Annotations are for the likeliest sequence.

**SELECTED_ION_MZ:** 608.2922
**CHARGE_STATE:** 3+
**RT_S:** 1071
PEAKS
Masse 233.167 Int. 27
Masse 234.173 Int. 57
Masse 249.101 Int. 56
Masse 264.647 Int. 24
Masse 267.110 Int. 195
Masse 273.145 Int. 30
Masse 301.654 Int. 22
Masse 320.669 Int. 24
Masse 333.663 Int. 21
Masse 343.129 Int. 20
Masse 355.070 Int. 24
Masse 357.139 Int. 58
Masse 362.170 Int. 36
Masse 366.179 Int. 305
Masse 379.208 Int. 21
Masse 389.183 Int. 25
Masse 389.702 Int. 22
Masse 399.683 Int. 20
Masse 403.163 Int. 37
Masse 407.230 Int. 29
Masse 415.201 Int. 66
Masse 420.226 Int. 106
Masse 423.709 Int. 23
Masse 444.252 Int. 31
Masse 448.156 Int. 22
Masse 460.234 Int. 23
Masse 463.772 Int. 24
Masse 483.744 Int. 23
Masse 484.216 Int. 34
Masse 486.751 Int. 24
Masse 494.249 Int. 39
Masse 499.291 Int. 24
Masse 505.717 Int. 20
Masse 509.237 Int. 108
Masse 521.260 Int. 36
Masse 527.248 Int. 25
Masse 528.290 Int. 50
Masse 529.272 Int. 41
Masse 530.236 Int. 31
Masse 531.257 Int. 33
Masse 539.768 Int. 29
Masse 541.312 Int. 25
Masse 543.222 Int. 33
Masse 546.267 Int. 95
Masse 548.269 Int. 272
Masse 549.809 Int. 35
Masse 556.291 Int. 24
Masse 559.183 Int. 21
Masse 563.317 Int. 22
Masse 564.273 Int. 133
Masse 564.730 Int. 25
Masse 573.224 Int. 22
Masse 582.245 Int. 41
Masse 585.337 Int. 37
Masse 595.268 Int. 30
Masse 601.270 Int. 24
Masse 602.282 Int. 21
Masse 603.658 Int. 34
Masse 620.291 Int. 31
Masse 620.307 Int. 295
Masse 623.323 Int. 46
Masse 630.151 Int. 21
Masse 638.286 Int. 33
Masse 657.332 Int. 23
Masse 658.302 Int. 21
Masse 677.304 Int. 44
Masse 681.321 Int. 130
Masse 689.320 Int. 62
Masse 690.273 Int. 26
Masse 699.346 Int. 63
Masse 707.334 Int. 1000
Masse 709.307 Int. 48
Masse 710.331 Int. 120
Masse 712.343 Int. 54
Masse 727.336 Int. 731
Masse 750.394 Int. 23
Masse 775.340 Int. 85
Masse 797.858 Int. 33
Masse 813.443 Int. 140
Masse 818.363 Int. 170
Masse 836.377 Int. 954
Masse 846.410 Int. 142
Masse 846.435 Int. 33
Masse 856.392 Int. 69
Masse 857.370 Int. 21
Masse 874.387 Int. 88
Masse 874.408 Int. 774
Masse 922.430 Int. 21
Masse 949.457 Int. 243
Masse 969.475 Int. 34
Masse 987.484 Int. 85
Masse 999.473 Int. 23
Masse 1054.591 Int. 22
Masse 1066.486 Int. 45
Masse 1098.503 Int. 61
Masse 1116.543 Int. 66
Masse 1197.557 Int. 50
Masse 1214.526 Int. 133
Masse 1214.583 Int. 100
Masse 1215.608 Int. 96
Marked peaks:
249.101  b(2)-H2O
267.110  b(2)
301.654  y(5)-H2O^2
362.170  internal PTY
366.179  b(3)
403.163  internal EC(cam)I
420.226  y(3)
494.249  b(8)^2
509.237  internal PTYF
531.257  y(4)-H2O
539.768  y(9)-H2O^2
546.267  b(5)-H2O
564.273  b(5)
602.282  b(10)^2
620.307  y(5)
689.320  y(6)-H2O
699.346  a(6)
707.334  y(6)
727.336  b(6)
818.363  y(7)-H2O
836.377  y(7)
846.410  a(7)
856.392  b(7)-H2O
874.408  b(7)
949.457  y(8)
969.475  b(8)-H2O
987.484  b(8)
1116.543  b(9)
Top hit: EHVPTYFIESAEC(cam)IK (confidence 0.99)
PTMs: carbamidomethylation on C13
Molecular formula: C82H123N19O26S
Error: -3.3 ppm
Bond coverage: 9 of 14
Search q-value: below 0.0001
Taxon: Akkermansia muciniphila
Precursor neutral mass: 1821.855 Da

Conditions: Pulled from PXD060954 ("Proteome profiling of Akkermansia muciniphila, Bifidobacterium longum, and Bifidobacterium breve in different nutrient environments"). Species of origin: Akkermansia muciniphila ATCC BAA-835. The sample was digested using trypsin. Spectra were acquired on timsTOF Pro.